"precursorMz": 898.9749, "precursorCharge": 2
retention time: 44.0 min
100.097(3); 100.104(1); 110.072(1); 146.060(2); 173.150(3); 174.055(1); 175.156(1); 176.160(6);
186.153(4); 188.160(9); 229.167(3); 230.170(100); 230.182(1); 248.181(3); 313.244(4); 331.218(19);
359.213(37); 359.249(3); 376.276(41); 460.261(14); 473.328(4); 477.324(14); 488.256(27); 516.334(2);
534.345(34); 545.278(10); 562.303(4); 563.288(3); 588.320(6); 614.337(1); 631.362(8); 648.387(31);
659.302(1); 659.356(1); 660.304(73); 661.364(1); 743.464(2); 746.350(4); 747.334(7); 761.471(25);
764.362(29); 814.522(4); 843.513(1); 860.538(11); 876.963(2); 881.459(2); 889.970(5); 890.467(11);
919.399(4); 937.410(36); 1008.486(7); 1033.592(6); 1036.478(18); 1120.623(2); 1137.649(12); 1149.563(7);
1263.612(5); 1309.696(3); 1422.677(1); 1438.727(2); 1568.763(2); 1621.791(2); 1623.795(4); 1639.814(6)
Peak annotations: 376.276 = y1 +K[+229.1629]; 477.324 = y2 +T; 534.345 = y3 +G; 648.387 = y4 +N; 761.471 = y5 +L; 860.538 = y6 +V; 1137.649 = y8 +SW[+3.9949]; 1309.696 = y10 +GD; 1438.727 = y11 +E; 359.213 = b1 +[+229.1629]-E; 488.256 = b2 +E; 545.278 = b3 +G; 660.304 = b4 +D; 747.334 = b5 +S; 937.410 = b6 +W[+3.9949]; 1036.478 = b7 +V; 1149.563 = b8 +L; 1263.612 = b9 +N; 359.249 = y1-17; 516.334 = y3-18; 631.362 = y4-17; 743.464 = y5-18; 843.513 = y6-17; 1033.592 = y7-17; 1120.623 = y8-17; 919.399 = b6-18; 331.218 = a1; 460.261 = a2; 1008.486 = a7; 889.970 = parent-18^2; 890.467 = parent-17^2; 230.170 = tag ion
Best candidate: [+229.1629]-EEGDSW[+3.9949]VLNGTK[+229.1629]
Probability correct: 90%
Modifications: a TMT 6/10/11-plex tag on the N-terminus, oxidation to kynurenine on W6 and a TMT 6/10/11-plex tag on K12; Chemical formula: C72[13C]8H127N17[15N]2O27; Intensity explained: 82%; Cleavages seen: 11 of 11; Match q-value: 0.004; Protein's organism: Mus musculus; Observed mass: 1795.935 Da

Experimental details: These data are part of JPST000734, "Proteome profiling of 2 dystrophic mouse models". Source species: Mus musculus. Sample conditions: strain: C57BL/6 background; material: tibialis anterior muscle; health: mixed: healthy and Duchenne muscular dystrophy models; time: 16 weeks of age; multiplexed genotypes: wild type, mdx, mdx52 (3 mice each); fraction: IEF fraction 22. Digested with trypsin. These are HCD spectra acquired on Q Exactive.